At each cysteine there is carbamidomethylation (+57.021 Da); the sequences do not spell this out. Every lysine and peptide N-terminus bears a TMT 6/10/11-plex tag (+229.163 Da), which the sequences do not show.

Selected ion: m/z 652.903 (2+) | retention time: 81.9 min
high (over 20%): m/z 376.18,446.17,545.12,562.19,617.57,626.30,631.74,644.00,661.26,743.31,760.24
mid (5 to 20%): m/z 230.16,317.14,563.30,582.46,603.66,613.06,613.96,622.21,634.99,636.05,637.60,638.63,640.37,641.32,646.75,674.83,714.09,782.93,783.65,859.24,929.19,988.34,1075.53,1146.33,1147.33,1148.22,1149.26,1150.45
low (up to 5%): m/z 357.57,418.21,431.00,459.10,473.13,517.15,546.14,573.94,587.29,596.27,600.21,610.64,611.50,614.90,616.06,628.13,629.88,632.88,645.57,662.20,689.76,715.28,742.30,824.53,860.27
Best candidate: SEVVVWK
Confidence in the match: 99%
Monoisotopic mass: 1303.7906 Da
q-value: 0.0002
Protein: Sulfhydryl oxidase 2 (Qsox2, Q3TMX7)
Precursor neutral mass: 1303.791 Da
Assignments: b1 = 317.14, y1 = 376.18, a2 = 418.21, b2 = 446.17, a3 = 517.15, b3 = 545.12, b3 M+1 = 546.14, y2 = 562.19, y2 M+1 = 563.30, b4-18 = 626.30, parent-18^2 = 644.00, y3 = 661.26, y3 M+1 = 662.20, y4-18 = 742.30, b5 = 743.31, y4 = 760.24, y5 = 859.24, y5 M+1 = 860.27, b6 = 929.19, y6 = 988.34

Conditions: Taxon: Mus musculus. The peptides come from proteins digested with trypsin. Ions fragmented via CID. The fragment scans are low resolution (about ±0.5 m/z).